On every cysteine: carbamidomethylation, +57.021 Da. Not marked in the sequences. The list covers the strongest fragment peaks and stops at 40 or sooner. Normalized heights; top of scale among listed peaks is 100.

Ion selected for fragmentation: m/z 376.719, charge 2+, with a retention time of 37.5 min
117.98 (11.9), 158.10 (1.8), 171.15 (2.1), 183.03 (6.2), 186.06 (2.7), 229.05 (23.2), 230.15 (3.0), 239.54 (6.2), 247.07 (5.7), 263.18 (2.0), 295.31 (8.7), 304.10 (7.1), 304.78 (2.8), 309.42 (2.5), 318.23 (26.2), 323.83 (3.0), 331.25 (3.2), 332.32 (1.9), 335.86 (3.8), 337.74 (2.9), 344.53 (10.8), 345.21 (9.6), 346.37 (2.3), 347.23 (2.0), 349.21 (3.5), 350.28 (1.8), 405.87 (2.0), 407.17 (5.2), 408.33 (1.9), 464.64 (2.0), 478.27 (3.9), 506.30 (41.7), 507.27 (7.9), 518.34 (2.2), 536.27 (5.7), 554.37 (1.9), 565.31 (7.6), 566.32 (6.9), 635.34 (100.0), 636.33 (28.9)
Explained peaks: 117.98 (y1), 247.07 (y2), 407.17 (b4), 506.30 (b5), 635.34 (b6), 229.05 (y2-H2O), 536.27 (y5-H2O), 171.15 (a2), 478.27 (a5), 408.33 (b4 isotope), 507.27 (b5 isotope), 636.33 (b6 isotope)
Possible peptides:
- VVHAVEV, probability 98%
Share of listed intensity explained: 64%; Bond coverage: 3 of 6; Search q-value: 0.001; Source protein: Alpha-2-HS-glycoprotein (AHSG, P12763); Species: Bos taurus; Measured neutral mass: 751.423 Da; Cleavage: one end was not made by the enzyme

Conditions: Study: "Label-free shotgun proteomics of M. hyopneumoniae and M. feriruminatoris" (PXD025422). Species listed for the study: Mesomycoplasma hyopneumoniae 232 and Mycoplasma feriruminatoris. Whole-proteome label-free shotgun comparison of a slow-growing mycoplasma (M. hyopneumoniae) and a fast-growing one (M. feriruminatoris) to study proteome features linked to growth rate. Cells of each species were grown in their own medium, lysed with urea or SDS buffer, with two biological replicates per condition and species. Sample details: strain: 232; material: cells; medium: Hayflick medium without glucose with 0.5% sodium pyruvate; time: 48 h growth. The protease here was trypsin. For these measurements the instrument was LTQ Orbitrap Velos and fragmentation was done by CID. Fragment tolerance: 0.5 m/z.